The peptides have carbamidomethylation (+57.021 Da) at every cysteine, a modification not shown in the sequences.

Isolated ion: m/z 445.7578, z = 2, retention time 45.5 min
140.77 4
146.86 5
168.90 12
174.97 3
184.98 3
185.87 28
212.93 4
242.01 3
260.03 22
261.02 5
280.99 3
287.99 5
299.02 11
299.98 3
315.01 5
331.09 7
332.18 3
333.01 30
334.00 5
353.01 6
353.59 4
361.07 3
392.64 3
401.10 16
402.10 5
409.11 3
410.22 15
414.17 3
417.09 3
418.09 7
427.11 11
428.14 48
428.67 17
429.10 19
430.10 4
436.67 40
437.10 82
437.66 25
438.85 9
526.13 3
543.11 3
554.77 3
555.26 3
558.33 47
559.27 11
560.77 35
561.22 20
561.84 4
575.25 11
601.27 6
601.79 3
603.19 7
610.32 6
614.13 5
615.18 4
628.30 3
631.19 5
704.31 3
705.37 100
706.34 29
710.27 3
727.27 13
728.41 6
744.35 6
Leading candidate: ANFINALK
Assignment confidence: confident
Also possible: none in contention
Mods: none
Chemical formula: C41H67N11O11
Calculated monoisotopic mass: 889.5022 Da
Mass error: -1.2 ppm
Matched intensity: 58%
Cleavages seen: 6 of 7
Measured neutral mass: 889.501 Da
Order not shown by the fragments: I4-N5
Ions assigned:
140.77 4 n/a
146.86 5 y1
168.90 12 b2-NH3
174.97 3 n/a
184.98 3 n/a
185.87 28 b2
212.93 4 n/a
242.01 3 n/a
260.03 22 y2
261.02 5 n/a
280.99 3 n/a
287.99 5 n/a
299.02 11 n/a
299.98 3 n/a
315.01 5 b3-H2O
331.09 7 y3
332.18 3 n/a
333.01 30 b3
334.00 5 n/a
353.01 6 n/a
353.59 4 n/a
361.07 3 n/a
392.64 3 n/a
401.10 16 n/a
402.10 5 n/a
409.11 3 n/a
410.22 15 y7++
414.17 3 n/a
417.09 3 n/a
418.09 7 n/a
427.11 11 n/a
428.14 48 b4-H2O or y4-NH3
428.67 17 n/a
429.10 19 n/a
430.10 4 n/a
436.67 40 n/a
437.10 82 precursor-H2O++
437.66 25 n/a
438.85 9 n/a
526.13 3 n/a
543.11 3 b5-NH3
554.77 3 n/a
555.26 3 n/a
558.33 47 y5
559.27 11 y5 iso1
560.77 35 n/a
561.22 20 n/a
561.84 4 n/a
575.25 11 n/a
601.27 6 n/a
601.79 3 n/a
603.19 7 n/a
610.32 6 n/a
614.13 5 b6-NH3
615.18 4 n/a
628.30 3 n/a
631.19 5 b6
704.31 3 n/a
705.37 100 y6
706.34 29 y6 iso1
710.27 3 n/a
727.27 13 b7-NH3
728.41 6 b7-NH3 iso1
744.35 6 b7

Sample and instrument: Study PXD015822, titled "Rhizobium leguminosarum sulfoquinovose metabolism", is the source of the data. Sample: Rhizobium cf. leguminosarum. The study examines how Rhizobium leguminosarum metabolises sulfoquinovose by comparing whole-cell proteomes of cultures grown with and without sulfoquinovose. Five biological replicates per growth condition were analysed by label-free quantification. Sample conditions: material: whole cell lysate; treatment: sulfoquinovose. The sample was digested using trypsin. Precursors were fragmented using CID; instrument: LTQ Orbitrap Elite. Fragment m/z values are accurate only to about 0.5.